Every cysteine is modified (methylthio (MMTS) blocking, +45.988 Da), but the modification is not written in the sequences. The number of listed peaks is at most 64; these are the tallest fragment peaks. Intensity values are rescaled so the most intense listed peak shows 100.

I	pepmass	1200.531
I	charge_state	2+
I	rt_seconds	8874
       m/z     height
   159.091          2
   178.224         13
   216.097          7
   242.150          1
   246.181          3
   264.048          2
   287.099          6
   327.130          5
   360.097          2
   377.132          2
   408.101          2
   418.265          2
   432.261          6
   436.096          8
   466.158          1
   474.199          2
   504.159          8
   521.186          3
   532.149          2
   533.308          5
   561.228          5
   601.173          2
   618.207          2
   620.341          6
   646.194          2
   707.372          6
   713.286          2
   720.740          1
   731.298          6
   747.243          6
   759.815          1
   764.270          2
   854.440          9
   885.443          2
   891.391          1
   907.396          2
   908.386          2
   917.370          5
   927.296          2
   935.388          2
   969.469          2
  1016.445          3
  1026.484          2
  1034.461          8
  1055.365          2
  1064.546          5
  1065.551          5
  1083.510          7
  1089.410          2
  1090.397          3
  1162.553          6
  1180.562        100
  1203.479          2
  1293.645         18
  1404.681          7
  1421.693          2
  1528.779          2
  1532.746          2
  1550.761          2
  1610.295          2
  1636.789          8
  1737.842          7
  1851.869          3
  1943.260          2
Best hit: GDNCLNTSQQLPGGDFSSTWVK - 0.99
Modified residues: only the fixed ones | Elemental formula: C101H154N28O36S2 | Share of listed intensity explained: 73% | Cleavages seen: 16 of 21 | From protein: Kinesin-like protein KIF20B (Kif20b, Q80WE4) | Protein's organism: Mus musculus
Fragment annotation:
1180.562  y11+
1293.645  y12+
854.440  y7+
1636.789  y15+
436.096  b4+
1404.681  y13-NH3+
1737.842  y16+
216.097  NT internal
1083.510  y10+
287.099  b3+
432.261  y3+
1162.553  y11-H2O+
747.243  b7-NH3+
707.372  y6+
620.341  y5+
533.308  y4+
327.130  PGGD internal
561.228  PGGDFS internal
246.181  y2+
1090.397  b10-NH3+
1026.484  y9+
408.101  a4+
1532.746  y14-NH3+
969.469  y8+
532.149  b5-NH3+
1089.410  b10-H2O+
1203.479  b11-NH3+
764.270  b7+
377.132  NCL internal
1421.693  y13+
159.091  immonium W
646.194  b6-NH3+
474.199  PGGDF internal
264.048  NC internal
242.150  QL internal

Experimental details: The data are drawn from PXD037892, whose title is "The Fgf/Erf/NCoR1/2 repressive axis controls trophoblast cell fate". The sample is from Mus musculus. Conditions of this sample: strain: TSGFP trophoblast stem cell line; material: trophoblast stem cells; genotype: Tbl1x-3xFlag overexpression; treatment: PD0325901; dose: 3 µM; extract: anti-FLAG co-immunoprecipitation of nuclear extract, on-bead digest; method: Orbitrap Fusion Lumos. Digestion protease: trypsin. The experiment used HCD for fragmentation.